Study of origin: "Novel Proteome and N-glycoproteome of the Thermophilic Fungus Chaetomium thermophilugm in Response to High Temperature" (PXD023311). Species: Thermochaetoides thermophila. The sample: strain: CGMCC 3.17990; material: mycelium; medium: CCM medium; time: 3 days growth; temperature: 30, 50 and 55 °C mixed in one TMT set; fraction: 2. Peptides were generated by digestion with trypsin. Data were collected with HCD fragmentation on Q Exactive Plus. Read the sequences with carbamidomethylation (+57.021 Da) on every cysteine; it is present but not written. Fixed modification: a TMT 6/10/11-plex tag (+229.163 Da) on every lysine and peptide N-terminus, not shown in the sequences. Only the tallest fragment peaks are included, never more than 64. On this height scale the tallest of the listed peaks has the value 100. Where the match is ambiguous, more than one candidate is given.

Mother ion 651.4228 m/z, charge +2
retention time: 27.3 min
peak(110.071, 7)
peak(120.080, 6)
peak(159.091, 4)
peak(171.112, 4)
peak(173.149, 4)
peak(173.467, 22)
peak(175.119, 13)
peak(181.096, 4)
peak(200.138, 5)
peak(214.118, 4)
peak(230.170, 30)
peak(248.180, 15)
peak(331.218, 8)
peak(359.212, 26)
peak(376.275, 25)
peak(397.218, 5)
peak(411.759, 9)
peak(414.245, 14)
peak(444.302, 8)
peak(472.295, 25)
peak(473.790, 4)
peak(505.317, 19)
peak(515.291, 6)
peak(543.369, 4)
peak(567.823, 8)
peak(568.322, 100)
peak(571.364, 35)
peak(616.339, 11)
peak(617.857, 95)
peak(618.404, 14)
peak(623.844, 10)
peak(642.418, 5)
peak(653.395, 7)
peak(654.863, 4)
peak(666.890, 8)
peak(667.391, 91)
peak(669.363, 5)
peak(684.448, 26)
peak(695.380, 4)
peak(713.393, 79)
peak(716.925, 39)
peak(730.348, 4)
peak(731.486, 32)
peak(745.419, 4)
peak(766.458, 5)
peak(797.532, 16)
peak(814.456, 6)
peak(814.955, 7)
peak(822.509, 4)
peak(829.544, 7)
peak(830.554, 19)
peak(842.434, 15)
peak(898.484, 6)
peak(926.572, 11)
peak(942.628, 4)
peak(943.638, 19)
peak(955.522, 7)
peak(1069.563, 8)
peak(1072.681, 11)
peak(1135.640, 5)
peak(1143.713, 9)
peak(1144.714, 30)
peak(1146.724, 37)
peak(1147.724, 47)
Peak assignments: 376.275 [y1]; 505.317 [y2]; 618.404 [y3]; 731.486 [y4]; 830.554 [y5]; 943.638 [y6]; 359.212 [b1]; 472.295 [b2]; 571.364 [b3]; 684.448 [b4]; 797.532 [b5]; 926.572 [b6]; 331.218 [a1]; 444.302 [a2]; 543.369 [a3]; 642.418 [parent-H2O 2+]; 230.170 [cleaved tag]
Match: ELVLLEK
Match confidence: 99%
Theoretical neutral mass: 1300.8372 Da; Precursor error: -4.7 ppm; Bonds covered: 6 of 6; Species: Chaetomium thermophilum; Precursor neutral mass: 1300.831 Da; Order taken from the database: none